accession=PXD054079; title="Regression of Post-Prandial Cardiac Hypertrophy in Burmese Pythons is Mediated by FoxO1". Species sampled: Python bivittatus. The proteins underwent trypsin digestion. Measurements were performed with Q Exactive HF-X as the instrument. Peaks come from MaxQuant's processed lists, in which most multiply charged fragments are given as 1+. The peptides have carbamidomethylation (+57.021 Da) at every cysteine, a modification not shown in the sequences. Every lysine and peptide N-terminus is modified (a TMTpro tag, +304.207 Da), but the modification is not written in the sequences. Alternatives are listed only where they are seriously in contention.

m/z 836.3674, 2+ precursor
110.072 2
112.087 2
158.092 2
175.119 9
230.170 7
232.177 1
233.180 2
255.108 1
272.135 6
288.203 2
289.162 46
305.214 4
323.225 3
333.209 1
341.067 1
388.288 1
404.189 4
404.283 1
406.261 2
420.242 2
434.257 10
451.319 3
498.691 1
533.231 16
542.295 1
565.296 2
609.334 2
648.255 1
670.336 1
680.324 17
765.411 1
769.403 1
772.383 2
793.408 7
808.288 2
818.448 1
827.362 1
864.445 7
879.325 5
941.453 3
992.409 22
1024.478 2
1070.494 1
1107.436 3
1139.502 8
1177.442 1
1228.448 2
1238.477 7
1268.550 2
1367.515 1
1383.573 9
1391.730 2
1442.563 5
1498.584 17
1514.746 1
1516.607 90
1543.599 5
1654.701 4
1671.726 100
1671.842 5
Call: EMDIACDEDNR
Assignment confidence: 0.99
Mods: only the fixed ones
Formula: C59[13C]7H107N17[15N]2O27S2
Mass error: +0.1 ppm
Backbone bonds with an ion: 10 of 10
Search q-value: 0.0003
Stretches of unproven order: none
Explained peaks:
110.072 2 ?
112.087 2 immonium R-NH3
158.092 2 y1-NH3
175.119 9 y1
230.170 7 ?
232.177 1 ?
233.180 2 ?
255.108 1 ?
272.135 6 y2-NH3
288.203 2 ?
289.162 46 y2
305.214 4 intact tag
323.225 3 ?
333.209 1 ?
341.067 1 ?
388.288 1 ?
404.189 4 y3
404.283 1 ?
406.261 2 a1
420.242 2 ?
434.257 10 b1
451.319 3 ?
498.691 1 ?
533.231 16 y4
542.295 1 ?
565.296 2 b2
609.334 2 ?
648.255 1 y5
670.336 1 ?
680.324 17 b3
765.411 1 a4
769.403 1 ?
772.383 2 ?
793.408 7 b4
808.288 2 y6
818.448 1 ?
827.362 1 parent-H2O^2
864.445 7 b5
879.325 5 y7
941.453 3 ?
992.409 22 y8
1024.478 2 b6
1070.494 1 ?
1107.436 3 y9
1139.502 8 b7
1177.442 1 ?
1228.448 2 ?
1238.477 7 y10
1268.550 2 b8
1367.515 1 ?
1383.573 9 b9
1391.730 2 ?
1442.563 5 ?
1498.584 17 ?
1514.746 1 ?
1516.607 90 ?
1543.599 5 ?
1654.701 4 ?
1671.726 100 parent
1671.842 5 ?